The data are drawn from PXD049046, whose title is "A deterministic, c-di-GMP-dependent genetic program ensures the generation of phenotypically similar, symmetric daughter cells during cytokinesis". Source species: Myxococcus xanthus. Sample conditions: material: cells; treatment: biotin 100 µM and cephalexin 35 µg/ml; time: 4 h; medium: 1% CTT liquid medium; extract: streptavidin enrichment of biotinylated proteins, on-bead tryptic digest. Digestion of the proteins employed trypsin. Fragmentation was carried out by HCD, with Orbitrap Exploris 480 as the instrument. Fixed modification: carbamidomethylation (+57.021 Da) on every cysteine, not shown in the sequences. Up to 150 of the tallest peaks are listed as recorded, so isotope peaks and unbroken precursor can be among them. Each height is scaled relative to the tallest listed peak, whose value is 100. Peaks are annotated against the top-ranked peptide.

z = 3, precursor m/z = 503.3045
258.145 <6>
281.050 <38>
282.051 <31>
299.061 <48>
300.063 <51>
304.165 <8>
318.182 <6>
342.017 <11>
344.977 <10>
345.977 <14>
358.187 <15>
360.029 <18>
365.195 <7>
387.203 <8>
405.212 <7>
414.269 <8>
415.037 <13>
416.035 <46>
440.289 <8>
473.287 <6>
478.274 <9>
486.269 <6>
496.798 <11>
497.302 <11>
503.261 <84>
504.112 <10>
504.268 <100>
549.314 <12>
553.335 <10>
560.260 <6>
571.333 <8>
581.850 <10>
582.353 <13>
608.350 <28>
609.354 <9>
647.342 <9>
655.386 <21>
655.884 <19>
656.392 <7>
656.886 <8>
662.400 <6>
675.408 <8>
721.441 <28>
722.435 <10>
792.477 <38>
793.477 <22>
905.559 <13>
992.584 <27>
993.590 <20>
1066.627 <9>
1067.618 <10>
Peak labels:
414.269 → y4
608.350 → y6 +GH
721.441 → y7 +L
792.477 → y8 +A
905.559 → y9 +L
992.584 → y10 +S
496.798 → y10 2+
553.335 → y11 2+ +L
581.850 → y12 2+ +G
655.386 → y13 2+ +F
258.145 → internal-GLS
304.165 → internal-VFG
318.182 → internal-FGL
365.195 → internal-LGHG
405.212 → internal-FGLS
497.302 → y10 2+ iso1
582.353 → y12 2+ iso1
609.354 → y6 iso1
655.884 → y13 2+ iso1
793.477 → y8 iso1
993.590 → y10 iso1
Best candidate: VVFGLSLALGHGLPK - 99%
Mods: none | Calculated mass: 1506.8922 Da | Matched intensity: 34% | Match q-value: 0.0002 | Measured neutral mass: 1506.892 Da | Order not fixed by the main ion series: G10-H11, G12-K15